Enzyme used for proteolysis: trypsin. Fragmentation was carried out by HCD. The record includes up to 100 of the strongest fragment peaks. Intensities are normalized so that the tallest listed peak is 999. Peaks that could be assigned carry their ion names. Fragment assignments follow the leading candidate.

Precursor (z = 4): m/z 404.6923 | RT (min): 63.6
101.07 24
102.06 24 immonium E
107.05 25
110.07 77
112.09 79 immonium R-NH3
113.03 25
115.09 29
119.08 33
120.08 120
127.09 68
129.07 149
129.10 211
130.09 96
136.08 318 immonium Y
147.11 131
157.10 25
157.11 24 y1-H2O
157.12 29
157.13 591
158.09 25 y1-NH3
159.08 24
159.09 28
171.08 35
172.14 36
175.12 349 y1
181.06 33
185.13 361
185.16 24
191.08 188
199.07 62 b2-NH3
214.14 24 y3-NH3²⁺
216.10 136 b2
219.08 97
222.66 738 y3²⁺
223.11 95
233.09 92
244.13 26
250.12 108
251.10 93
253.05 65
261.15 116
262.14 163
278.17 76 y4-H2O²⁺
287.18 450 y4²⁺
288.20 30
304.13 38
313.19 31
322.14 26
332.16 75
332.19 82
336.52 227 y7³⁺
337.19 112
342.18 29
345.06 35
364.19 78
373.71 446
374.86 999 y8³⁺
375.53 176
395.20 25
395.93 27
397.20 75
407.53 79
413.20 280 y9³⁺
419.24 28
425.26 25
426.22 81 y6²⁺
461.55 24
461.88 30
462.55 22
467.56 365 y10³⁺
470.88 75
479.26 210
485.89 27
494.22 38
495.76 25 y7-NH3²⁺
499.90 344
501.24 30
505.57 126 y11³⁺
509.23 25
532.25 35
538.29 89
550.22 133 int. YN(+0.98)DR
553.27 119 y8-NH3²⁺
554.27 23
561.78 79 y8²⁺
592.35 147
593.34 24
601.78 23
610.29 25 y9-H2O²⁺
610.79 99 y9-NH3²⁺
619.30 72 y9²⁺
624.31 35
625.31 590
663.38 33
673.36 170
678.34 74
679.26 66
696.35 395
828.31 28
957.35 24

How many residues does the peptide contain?
12 amino acid residues.

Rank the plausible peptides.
{"TNYN(+0.98)DRYDEIRR": "99%"}

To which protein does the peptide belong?
Large ribosomal subunit protein eL8 (RPL7A, P62424), residues 224 to 235.

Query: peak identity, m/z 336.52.
That peak, m/z 336.52, is y7³⁺: the last 7 residues (RYDEIRR), charge 3+.